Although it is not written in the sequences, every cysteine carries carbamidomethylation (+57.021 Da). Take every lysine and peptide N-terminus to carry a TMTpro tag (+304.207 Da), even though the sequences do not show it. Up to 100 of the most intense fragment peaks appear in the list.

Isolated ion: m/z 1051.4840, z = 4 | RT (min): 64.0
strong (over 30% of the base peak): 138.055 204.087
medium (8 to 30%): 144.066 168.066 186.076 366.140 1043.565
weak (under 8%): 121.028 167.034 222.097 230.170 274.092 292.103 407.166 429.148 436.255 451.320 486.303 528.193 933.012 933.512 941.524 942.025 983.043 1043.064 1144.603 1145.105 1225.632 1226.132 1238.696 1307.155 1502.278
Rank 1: unassigned

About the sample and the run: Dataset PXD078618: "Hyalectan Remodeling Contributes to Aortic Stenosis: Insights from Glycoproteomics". The biological source of the sample is Homo sapiens. Experimental condition: material: aortic valve leaflet; extract: guanidine HCl extract, glycopeptide enriched (HILIC-Z); multiplexed groups: control valve, noncalcified and calcified regions of diseased valve, pooled reference. Digestion: trypsin. Note that the data were acquired on Orbitrap Ascend with HCD fragmentation.